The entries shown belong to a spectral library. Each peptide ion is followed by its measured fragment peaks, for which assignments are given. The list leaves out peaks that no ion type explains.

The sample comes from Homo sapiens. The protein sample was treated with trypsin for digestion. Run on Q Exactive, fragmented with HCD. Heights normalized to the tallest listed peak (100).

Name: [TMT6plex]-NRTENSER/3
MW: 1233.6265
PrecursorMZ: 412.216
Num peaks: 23
158.092 26 y1-NH3+
175.119 100 y1+
217.081 4 internal-SE
230.170 9 intact tag
304.162 9 y2+
344.213 23 b1+
365.704 12 b4++
391.194 27 y3+
406.540 6 precursor-NH3+++
422.727 24 b5++
457.238 9 b6-H2O++
457.733 7 b6-NH3++
466.244 26 b6++
483.287 24 b2-NH3+
488.211 12 y4-NH3+
505.237 57 y4+
530.765 7 b7++
584.335 14 b3-NH3+
616.267 22 y5-H2O+
634.279 36 y5+
713.374 9 b4-NH3+
735.326 13 y6+
931.481 8 b6+
Probability correct: 99%

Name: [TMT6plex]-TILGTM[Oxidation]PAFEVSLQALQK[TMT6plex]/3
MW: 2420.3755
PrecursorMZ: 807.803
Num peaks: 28
120.081 15 Imm-F
230.170 100 intact tag
313.187 6 internal-LQA
329.182 7 internal-SLQ
331.218 15 b1+
376.276 62 y1+
444.302 13 b2+
487.306 10 y2-NH3+
504.334 50 y2+
557.387 13 b3+
614.407 14 b4+
617.419 38 y3+
688.456 39 y4+
771.444 10 y12-H2O++
771.946 14 y12-NH3++
780.460 16 y12++
786.466 74 precursor-CH4SO+++
798.496 6 b6-CH4SO+
799.489 15 y5-NH3+
816.513 21 y5+
929.602 9 y6+
966.582 17 b8-CH4SO+
1016.632 14 y7+
1115.696 7 y8+
1391.808 18 y10+
1428.793 9 b12-CH4SO+
1541.885 6 y12-H2O+
1542.878 6 y12-NH3+
Probability correct: 99%

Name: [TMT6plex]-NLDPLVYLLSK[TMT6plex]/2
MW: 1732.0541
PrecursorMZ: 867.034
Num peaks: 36
136.076 4 Imm-Y
183.149 8 internal-PL-CO
211.144 9 internal-PL
230.170 38 intact tag
263.139 2 internal-VY
310.212 8 internal-PLV
316.218 9 a1+
326.171 3 internal-LDP
344.213 32 b1+
376.223 2 internal-LVY
376.275 15 y1+
429.302 11 a2+
457.297 13 b2+
463.308 22 y2+
473.275 5 internal-PLVY
555.297 4 b3-NH3+
572.324 100 b3+
576.392 18 y3+
586.360 4 internal-PLVYL
669.378 5 b4+
689.476 13 y4+
754.465 7 a5+
782.461 16 b5+
852.539 20 y5+
858.528 2 precursor-NH3++
881.529 16 b6+
951.607 7 y6+
1016.595 2 a7+
1044.592 10 b7+
1064.694 2 y7+
1143.733 2 y8-H2O+
1157.676 7 b8+
1161.744 33 y8+
1270.754 3 b9+
1276.770 4 y9+
1389.852 2 y10+
Probability correct: 99%

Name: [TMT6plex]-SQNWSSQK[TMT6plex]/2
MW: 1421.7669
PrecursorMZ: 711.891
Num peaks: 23
159.091 2 Imm-W
230.170 100 intact tag
289.207 9 a1+
301.128 3 internal-NW
317.201 18 b1+
376.275 29 y1+
417.265 10 a2+
445.261 23 b2+
504.334 13 y2+
531.309 9 a3+
559.303 30 b3+
591.364 20 y3+
678.399 30 y4+
702.886 8 precursor-H2O++
703.375 14 precursor-NH3++
717.388 22 a4+
745.379 19 b4+
832.412 13 b5+
864.475 16 y5+
919.443 9 b6+
978.515 9 y6+
1089.545 3 y7-NH3+
1106.576 4 y7+
Probability correct: 99%